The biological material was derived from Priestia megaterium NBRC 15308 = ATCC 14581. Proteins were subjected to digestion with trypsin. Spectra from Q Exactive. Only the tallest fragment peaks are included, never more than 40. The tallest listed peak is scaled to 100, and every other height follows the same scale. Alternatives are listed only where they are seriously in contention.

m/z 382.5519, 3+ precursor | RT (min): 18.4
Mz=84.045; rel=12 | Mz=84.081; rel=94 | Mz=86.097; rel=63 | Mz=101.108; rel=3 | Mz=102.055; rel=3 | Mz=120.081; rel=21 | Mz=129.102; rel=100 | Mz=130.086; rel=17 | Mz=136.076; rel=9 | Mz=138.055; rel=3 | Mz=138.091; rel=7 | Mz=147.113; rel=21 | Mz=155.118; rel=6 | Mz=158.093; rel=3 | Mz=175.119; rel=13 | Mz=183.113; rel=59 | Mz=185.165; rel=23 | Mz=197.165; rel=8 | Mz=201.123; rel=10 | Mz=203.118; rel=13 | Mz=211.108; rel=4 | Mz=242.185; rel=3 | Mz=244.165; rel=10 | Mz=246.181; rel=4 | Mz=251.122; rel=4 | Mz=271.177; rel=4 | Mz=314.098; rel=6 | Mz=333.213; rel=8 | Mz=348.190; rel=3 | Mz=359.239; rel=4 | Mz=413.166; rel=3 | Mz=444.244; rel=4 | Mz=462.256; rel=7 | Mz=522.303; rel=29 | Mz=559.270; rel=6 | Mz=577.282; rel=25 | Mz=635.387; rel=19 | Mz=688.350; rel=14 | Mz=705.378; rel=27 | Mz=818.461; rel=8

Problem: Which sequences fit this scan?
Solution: EVVIKDESVK (high)

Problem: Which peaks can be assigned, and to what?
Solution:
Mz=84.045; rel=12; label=Imm-E-H2O | Mz=84.081; rel=94; label=Imm-K-NH3 | Mz=86.097; rel=63; label=Imm-L/I | Mz=101.108; rel=3; label=Imm-K | Mz=102.055; rel=3; label=a1 | Mz=120.081; rel=21; label=n/a | Mz=129.102; rel=100; label=y1-H2O | Mz=130.086; rel=17; label=y1-NH3 | Mz=136.076; rel=9; label=n/a | Mz=138.055; rel=3; label=n/a | Mz=138.091; rel=7; label=n/a | Mz=147.113; rel=21; label=y1 | Mz=155.118; rel=6; label=n/a | Mz=158.093; rel=3; label=n/a | Mz=175.119; rel=13; label=n/a | Mz=183.113; rel=59; label=n/a | Mz=185.165; rel=23; label=n/a | Mz=197.165; rel=8; label=n/a | Mz=201.123; rel=10; label=a2 | Mz=203.118; rel=13; label=n/a | Mz=211.108; rel=4; label=b2-H2O | Mz=242.185; rel=3; label=n/a | Mz=244.165; rel=10; label=n/a | Mz=246.181; rel=4; label=y2 | Mz=251.122; rel=4; label=n/a | Mz=271.177; rel=4; label=n/a | Mz=314.098; rel=6; label=n/a | Mz=333.213; rel=8; label=y3 | Mz=348.190; rel=3; label=n/a | Mz=359.239; rel=4; label=n/a | Mz=413.166; rel=3; label=n/a | Mz=444.244; rel=4; label=y4-H2O | Mz=462.256; rel=7; label=y4 | Mz=522.303; rel=29; label=n/a | Mz=559.270; rel=6; label=y5-H2O | Mz=577.282; rel=25; label=y5 | Mz=635.387; rel=19; label=n/a | Mz=688.350; rel=14; label=y6-NH3 | Mz=705.378; rel=27; label=y6 | Mz=818.461; rel=8; label=y7

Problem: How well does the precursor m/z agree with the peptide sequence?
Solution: Since the calculated m/z is 382.5519, the error works out to -0.1 ppm.

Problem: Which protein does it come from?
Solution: Pyruvate carboxylase (pyc, A0A0B6AIT7), residues 1056 to 1065.

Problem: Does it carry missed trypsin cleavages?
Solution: It contains 1, located after K5.

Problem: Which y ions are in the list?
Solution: y1, y2, y3, y4, y5, y6 and y7.